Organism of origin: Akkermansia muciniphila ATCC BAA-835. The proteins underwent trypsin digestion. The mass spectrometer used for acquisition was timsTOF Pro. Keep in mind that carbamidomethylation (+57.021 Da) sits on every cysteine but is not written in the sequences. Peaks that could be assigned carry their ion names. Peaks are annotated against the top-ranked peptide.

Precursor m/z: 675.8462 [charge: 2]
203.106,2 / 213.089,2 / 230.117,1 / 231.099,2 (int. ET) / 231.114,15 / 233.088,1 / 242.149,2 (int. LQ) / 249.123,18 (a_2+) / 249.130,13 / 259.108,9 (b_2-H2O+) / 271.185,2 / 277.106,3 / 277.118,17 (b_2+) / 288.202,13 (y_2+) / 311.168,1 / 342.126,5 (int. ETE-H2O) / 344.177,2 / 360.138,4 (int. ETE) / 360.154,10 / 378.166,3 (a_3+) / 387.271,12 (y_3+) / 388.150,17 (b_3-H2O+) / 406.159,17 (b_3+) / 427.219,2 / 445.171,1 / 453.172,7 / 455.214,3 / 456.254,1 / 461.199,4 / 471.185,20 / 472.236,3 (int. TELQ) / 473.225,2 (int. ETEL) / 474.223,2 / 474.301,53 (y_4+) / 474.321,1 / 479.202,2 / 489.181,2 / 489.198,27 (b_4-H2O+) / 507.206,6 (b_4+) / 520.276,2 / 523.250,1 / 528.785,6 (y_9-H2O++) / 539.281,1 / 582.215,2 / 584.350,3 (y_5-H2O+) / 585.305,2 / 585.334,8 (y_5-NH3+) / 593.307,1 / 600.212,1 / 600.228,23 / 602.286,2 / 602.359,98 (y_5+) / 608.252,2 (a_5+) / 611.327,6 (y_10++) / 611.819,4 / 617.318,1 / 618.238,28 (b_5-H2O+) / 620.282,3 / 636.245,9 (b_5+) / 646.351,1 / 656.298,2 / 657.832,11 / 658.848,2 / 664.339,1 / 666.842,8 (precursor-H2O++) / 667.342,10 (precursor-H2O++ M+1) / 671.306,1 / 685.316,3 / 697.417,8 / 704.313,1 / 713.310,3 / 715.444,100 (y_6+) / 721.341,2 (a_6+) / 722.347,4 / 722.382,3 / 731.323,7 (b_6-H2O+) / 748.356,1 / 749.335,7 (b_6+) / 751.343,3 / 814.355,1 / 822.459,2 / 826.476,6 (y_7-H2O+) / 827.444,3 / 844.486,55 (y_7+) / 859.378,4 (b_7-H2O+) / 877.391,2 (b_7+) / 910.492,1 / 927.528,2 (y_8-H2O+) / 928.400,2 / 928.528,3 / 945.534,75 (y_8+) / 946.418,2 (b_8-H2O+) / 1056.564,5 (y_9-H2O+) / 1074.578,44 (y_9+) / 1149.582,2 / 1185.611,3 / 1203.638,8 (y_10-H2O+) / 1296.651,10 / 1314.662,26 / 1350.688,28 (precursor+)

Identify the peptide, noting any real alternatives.
EFETELQSVIR
Match probability: 0.99
Next best: nothing close